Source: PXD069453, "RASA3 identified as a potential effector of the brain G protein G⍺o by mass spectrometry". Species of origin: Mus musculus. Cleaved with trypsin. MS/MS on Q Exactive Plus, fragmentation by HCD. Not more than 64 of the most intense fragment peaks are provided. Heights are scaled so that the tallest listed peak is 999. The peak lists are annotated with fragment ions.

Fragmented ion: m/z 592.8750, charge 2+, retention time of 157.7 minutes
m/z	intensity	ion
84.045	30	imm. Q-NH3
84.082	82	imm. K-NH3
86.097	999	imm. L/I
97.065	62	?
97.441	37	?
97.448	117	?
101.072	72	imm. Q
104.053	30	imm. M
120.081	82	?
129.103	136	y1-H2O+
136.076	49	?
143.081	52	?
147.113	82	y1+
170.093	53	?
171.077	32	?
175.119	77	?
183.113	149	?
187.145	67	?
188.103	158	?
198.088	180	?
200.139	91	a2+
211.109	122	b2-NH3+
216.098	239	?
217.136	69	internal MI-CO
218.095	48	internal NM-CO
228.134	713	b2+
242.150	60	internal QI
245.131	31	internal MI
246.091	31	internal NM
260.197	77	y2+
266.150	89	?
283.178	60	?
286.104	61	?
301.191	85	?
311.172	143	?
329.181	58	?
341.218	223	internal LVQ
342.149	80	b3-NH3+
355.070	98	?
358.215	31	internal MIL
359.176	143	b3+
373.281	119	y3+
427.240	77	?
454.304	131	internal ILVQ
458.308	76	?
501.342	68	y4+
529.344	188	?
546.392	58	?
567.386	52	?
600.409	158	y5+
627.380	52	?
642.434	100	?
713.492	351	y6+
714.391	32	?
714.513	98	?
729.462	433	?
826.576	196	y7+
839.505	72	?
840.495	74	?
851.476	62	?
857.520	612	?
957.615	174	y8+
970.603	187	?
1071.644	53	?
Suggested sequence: LNMILVQILK
Probability correct: 0.99
Modified residues: none
Calculated mass: 1183.7363 Da
Mass error: -0.7 ppm
Explained intensity: 51%
From protein: Exportin-1 (Xpo1, Q6P5F9)
Location: 130-139
Residues the ladder does not order: L1-N2